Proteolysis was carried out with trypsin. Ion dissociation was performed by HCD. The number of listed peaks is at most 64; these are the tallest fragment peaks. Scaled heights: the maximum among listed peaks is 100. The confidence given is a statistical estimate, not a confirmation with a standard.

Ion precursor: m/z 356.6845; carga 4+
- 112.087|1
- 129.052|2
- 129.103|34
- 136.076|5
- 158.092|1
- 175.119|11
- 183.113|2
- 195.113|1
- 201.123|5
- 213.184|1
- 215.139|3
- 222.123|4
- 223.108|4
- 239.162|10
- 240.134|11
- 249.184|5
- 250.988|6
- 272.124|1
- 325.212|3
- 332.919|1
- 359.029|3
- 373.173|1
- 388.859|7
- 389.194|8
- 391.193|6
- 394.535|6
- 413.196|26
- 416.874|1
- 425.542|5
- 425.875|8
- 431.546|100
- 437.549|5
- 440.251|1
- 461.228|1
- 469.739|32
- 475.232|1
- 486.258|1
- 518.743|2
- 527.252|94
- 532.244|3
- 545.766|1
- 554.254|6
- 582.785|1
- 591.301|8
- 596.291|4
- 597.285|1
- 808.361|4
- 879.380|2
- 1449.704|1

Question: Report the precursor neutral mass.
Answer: Neutral mass: 1422.709 Da; formula: (m/z − 1.00728) × 4.

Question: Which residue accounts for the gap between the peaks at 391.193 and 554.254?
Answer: Observed 163.061, residue mass 163.063, matched to tyrosine (Y).

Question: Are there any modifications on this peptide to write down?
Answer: No.

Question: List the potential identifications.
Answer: LEKDLDRYSER
Posterior probability: 99%
Close rivals: none found

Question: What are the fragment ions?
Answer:
  112.087 immonium R-NH3
  136.076 immonium Y
  158.092 y1-NH3
  175.119 y1
  215.139 a2
  373.173 internal EKD
  391.193 y3
  394.535 y9 3+
  413.196 y6 2+
  437.549 y10 3+
  461.228 y7-NH3 2+
  469.739 y7 2+
  486.258 b4
  518.743 y8-NH3 2+
  527.252 y8 2+
  554.254 y4
  582.785 y9-NH3 2+
  591.301 y9 2+
  808.361 y6-NH3

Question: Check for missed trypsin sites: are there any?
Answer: Uncut after K3 and R7; total 2.